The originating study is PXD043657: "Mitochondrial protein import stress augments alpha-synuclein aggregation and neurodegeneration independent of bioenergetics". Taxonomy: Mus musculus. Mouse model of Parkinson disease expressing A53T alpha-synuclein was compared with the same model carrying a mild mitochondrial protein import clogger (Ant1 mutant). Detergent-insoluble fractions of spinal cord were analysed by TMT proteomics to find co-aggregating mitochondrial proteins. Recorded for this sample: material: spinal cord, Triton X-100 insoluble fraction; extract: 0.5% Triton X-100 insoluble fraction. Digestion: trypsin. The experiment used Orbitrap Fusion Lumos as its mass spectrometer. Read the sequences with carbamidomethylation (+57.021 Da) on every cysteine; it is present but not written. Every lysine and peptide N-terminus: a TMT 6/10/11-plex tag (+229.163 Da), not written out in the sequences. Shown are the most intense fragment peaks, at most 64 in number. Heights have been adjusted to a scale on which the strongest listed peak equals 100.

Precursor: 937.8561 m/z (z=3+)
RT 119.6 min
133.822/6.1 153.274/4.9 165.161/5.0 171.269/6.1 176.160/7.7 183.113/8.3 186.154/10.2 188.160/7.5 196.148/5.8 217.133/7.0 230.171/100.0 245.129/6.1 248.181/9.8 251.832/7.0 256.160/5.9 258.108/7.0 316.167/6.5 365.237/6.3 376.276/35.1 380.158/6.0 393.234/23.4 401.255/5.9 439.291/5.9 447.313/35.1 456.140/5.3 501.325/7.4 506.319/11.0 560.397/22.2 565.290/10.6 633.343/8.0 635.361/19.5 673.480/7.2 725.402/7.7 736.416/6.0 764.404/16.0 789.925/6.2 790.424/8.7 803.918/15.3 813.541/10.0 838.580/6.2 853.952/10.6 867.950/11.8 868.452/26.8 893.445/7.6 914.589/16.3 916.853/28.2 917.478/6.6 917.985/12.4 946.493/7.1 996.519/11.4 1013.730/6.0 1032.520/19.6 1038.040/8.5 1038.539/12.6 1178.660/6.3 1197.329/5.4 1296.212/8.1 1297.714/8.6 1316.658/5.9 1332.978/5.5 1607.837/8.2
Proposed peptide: YLEEERPFAIEQVTGM[Oxidation]LLAK
Conf.: very high
Formula: C122[13C]8H209N27[15N]2O37S
Calculated monoisotopic mass: 2810.5294 Da
Intensity explained: 55%
Cleavages seen: 13 of 19
Precursor neutral mass: 2810.546 Da
Residues the ladder does not order: R6-E11, T14-G15
Fragment assignments: 376.276 y1, 447.313 y2, 560.397 y3, 673.480 y4, 393.234 b1, 506.319 b2, 635.361 b3, 764.404 b4, 893.445 b5, 803.918 b11²⁺, 867.950 b12²⁺, 917.478 b13²⁺, 996.519 b15²⁺, 813.541 y6-CH4SO, 914.589 y7-CH4SO, 1032.520 b6-NH3, 565.290 b7-NH3²⁺, 365.237 a1, 316.167 internal PFA, 230.171 whole tag, 917.985 b13²⁺+i